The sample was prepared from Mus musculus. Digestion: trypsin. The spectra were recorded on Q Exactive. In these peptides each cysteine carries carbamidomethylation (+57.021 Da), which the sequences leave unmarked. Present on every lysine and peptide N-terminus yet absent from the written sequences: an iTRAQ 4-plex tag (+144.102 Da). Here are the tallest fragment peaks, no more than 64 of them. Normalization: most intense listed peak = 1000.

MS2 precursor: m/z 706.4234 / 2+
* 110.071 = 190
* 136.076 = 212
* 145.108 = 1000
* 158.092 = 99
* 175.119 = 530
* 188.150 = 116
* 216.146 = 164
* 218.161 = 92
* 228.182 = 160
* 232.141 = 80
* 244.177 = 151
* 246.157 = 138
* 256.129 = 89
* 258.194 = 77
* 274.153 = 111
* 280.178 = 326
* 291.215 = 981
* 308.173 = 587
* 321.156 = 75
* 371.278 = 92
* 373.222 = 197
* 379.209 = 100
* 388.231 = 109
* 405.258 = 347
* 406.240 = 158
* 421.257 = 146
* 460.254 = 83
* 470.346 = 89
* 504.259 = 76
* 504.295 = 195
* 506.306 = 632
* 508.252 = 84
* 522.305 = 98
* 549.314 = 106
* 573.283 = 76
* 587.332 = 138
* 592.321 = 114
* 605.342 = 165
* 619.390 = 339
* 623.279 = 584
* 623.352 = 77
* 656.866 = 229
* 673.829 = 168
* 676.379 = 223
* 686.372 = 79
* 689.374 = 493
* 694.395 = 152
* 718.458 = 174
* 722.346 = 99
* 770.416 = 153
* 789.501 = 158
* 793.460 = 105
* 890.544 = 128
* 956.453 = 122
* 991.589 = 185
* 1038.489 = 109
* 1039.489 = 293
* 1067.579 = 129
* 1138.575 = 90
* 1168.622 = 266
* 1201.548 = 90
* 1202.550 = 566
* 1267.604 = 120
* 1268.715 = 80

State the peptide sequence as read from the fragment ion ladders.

Charge 2+ and m/z 706.4234 put the neutral mass of the precursor at 1410.832 Da.

Stepping through the y ions from the C-terminus, beginning from water plus a proton (19.018):
y1 291.215: +272.197 = K(+144.10)
y2 405.258: +114.043 = N
y3 506.306: +101.048 = T
y4 619.390: +113.084 = L/I
y5 718.458: +99.068 = V
y6 789.501: +71.043 = A
y7 890.544: +101.043 = T
y8 991.589: +101.045 = T
Whole peptide (MH+) minus the last y ion: 420.25 = a gap (could be L/I + Y, after taking off the terminal +144.10, in either order)

Series: b; read from: N-terminus; start: a proton (1.007):
b1 308.173: +307.166 = Y with the terminal +144.10
b2 421.257: +113.084 = L/I
b3 522.305: +101.048 = T
b4 623.352: +101.047 = T
b5 694.395: +71.043 = A
b6 793.460: +99.065 = V

The sequence assigned to this spectrum is YLTTAVITNK, and its computed mass is 1410.833 Da. The masses do not tell L from I, so that choice is not read from the ladders.

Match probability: 99%
Ion assignments: [(136.076, "Imm-Y"), (145.108, "intact tag"), (280.178, "a1"), (291.215, "y1"), (308.173, "b1"), (388.231, "y2-NH3"), (405.258, "y2"), (421.257, "b2"), (504.295, "b3-H2O"), (506.306, "y3"), (522.305, "b3"), (605.342, "b4-H2O"), (619.390, "y4"), (623.352, "b4"), (676.379, "b5-H2O"), (694.395, "b5"), (718.458, "y5"), (789.501, "y6"), (793.460, "b6"), (890.544, "y7"), (991.589, "y8")]